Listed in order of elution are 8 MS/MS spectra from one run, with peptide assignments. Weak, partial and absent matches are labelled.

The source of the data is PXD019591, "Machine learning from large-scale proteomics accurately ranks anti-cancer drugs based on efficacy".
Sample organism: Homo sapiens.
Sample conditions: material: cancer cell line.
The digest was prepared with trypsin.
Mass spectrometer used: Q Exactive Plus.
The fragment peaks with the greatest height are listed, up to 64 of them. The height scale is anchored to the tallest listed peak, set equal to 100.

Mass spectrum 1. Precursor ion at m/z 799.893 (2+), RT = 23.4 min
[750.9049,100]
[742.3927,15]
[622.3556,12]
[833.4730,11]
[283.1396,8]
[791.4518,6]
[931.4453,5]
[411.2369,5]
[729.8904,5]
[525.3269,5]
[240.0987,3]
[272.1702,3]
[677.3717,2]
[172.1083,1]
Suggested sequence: (ac)-SQPGQKPAAS(ph)PRPR
Confidence in the match: 0.90
Molecular formula: C64H108N23O23P
Calculated mass: 1597.7726 Da
Precursor neutral mass: 1597.771 Da
Assigned peaks: 272.1702 y2, 525.3269 y4, 931.4453 y8, 833.4730 y8-H3PO4, 622.3556 y12-H3PO4^2, 240.0987 b2-H2O, 750.9049 precursor-H3PO4^2, 283.1396 int. QPG, 411.2369 int. PGQK

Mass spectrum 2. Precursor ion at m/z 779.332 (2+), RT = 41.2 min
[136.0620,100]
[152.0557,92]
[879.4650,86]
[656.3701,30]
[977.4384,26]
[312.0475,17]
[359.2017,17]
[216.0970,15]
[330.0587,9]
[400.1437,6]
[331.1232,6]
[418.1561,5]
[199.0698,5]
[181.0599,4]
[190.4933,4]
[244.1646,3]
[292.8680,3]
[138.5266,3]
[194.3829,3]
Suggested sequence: SQDSYPGS(ph)PSLSPR
Confidence in the match: 0.90
Molecular formula: C62H97N18O27P
Calculated mass: 1556.6508 Da
Precursor neutral mass: 1556.649 Da
Assigned peaks: 359.2017 y3, 656.3701 y6, 977.4384 y9, 216.0970 b2, 331.1232 b3, 418.1561 b4, 879.4650 y9-H3PO4, 199.0698 b2-NH3, 400.1437 b4-H2O

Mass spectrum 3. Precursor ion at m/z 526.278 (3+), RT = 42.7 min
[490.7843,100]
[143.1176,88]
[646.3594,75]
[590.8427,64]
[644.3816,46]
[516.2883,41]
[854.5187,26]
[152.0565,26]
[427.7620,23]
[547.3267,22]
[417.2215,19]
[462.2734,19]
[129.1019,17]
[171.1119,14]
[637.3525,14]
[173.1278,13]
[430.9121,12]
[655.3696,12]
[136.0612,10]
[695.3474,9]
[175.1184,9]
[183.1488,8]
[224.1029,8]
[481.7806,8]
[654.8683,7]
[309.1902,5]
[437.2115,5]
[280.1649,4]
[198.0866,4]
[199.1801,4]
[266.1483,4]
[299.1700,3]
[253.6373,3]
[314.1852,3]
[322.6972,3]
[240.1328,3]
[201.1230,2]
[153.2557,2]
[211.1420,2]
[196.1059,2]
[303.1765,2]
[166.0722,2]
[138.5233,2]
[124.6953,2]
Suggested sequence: GIQSLGS(ph)PIKVNQR
Confidence in the match: 0.99
Molecular formula: C64H114N21O23P
Calculated mass: 1575.8134 Da
Precursor neutral mass: 1575.812 Da
Assigned peaks: 175.1184 y1, 303.1765 y2, 417.2215 y3, 516.2883 y4, 644.3816 y5, 322.6972 y5^2, 854.5187 y7, 427.7620 y7^2, 171.1119 b2, 299.1700 b3, 314.1852 y5-NH3^2, 462.2734 y8-H3PO4^2, 490.7843 y9-H3PO4^2, 547.3267 y10-H3PO4^2, 590.8427 y11-H3PO4^2, 654.8683 y12-H3PO4^2, 695.3474 y12-NH3^2, 143.1176 a2, 173.1278 int. SL-CO, 183.1488 int. PI-CO, 201.1230 int. SL, 211.1420 int. PI

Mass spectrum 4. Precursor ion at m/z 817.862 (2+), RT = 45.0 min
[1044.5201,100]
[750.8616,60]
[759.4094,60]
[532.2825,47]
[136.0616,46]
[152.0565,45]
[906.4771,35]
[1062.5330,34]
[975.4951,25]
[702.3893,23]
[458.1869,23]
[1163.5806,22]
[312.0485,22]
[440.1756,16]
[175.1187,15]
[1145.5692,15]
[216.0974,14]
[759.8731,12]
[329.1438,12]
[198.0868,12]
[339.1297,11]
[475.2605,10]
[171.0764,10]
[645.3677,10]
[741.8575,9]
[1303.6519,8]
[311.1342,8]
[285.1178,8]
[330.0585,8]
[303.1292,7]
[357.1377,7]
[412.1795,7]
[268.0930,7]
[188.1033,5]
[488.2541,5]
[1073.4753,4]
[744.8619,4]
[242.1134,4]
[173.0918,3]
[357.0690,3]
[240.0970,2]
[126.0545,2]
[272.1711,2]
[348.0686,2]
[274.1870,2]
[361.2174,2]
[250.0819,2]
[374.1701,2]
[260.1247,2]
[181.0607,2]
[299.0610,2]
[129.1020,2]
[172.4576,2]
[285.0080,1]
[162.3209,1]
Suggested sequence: QSSATSS(ph)FGGLGGGSVR
Confidence in the match: 0.99
Molecular formula: C63H104N21O28P
Calculated mass: 1633.7097 Da
Precursor neutral mass: 1633.709 Da
Assigned peaks: 175.1187 y1, 274.1870 y2, 361.2174 y3, 475.2605 y5, 532.2825 y6, 645.3677 y7, 702.3893 y8, 759.4094 y9, 906.4771 y10, 1073.4753 y11, 216.0974 b2, 303.1292 b3, 374.1701 b4, 975.4951 y11-H3PO4, 488.2541 y11-H3PO4^2, 1062.5330 y12-H3PO4, 1163.5806 y13-H3PO4, 198.0868 b2-H2O, 285.1178 b3-H2O, 357.1377 b4-NH3, 458.1869 b5-NH3, 188.1033 a2, 173.0918 int. AT, 242.1134 int. SAT-H2O, 260.1247 int. SAT

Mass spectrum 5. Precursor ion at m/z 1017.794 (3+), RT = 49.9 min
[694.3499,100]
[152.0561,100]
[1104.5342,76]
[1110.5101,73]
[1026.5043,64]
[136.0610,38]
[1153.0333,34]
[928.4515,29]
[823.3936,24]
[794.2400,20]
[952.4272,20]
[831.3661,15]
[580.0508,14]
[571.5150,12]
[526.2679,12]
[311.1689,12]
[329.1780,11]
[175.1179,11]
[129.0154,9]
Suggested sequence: LSQSSQDSS(ph)PVRNLQSFGTEEPAYSTR
Confidence in the match: 0.80
Alternative assignments: LSQSSQDS(ph)SPVRNLQSFGTEEPAYSTR, probability 0.10
Too few site-determining ions to place the modification firmly.
Precursor neutral mass: 3050.360 Da
Assigned peaks (first sequence): 175.1179 y1, 526.2679 y4, 694.3499 y6, 823.3936 y7, 952.4272 y8, 1110.5101 y10, 928.4515 y16^2, 1026.5043 y18^2, 329.1780 b3, 1104.5342 y20-H3PO4^2, 311.1689 b3-H2O

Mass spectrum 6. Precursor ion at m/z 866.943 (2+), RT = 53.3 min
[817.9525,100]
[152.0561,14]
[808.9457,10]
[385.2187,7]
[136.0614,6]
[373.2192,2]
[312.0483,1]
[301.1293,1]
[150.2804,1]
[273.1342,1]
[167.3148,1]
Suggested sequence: RIDFIPVS(ph)PAPSPTR
Confidence in the match: 0.35
Alternative assignments: RIDFIPVSPAPS(ph)PTR, probability 0.25; another sequence or form, probability 0.40
Too few site-determining ions to place the modification firmly.
Precursor neutral mass: 1731.871 Da
Assigned peaks (first sequence): 373.2192 y3, 385.2187 b3, 817.9525 precursor-H3PO4^2

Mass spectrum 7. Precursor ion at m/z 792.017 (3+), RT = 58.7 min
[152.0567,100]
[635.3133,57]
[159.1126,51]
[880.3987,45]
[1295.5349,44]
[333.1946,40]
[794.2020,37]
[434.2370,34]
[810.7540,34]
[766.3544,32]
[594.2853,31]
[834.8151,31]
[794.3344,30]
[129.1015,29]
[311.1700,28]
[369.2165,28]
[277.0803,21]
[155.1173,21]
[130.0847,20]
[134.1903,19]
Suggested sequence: S(ph)VSIQNITGVGNDENMSNTWK
Confidence in the match: 0.40
Alternative assignments: SVS(ph)IQNITGVGNDENMSNTWK, probability 0.35; SVSIQNIT(ph)GVGNDENMSNTWK, probability 0.15
Too few site-determining ions to place the modification firmly.
Precursor neutral mass: 2373.029 Da
Assigned peaks (first sequence): 333.1946 y2, 434.2370 y3, 635.3133 y5, 766.3544 y6, 880.3987 y7, 1295.5349 y11, 129.1015 y1-H2O, 130.0847 y1-NH3, 369.2165 b4-H3PO4

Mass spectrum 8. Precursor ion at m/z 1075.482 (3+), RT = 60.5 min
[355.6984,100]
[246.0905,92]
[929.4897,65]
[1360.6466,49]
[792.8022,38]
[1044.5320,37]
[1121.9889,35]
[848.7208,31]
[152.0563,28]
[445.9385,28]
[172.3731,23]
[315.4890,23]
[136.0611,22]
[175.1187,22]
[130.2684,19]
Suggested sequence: NMAPGAVC(cam)S(ph)PGESKELGVGQMDWGNNLGLR
Confidence in the match: 0.45
Alternative assignments: NMAPGAVC(cam)SPGES(ph)KELGVGQMDWGNNLGLR, probability 0.10; another sequence or form, probability 0.45
Too few site-determining ions to place the modification firmly.
Precursor neutral mass: 3223.424 Da
Assigned peaks (first sequence): 175.1187 y1, 929.4897 y8, 1044.5320 y9, 1360.6466 y12, 246.0905 b2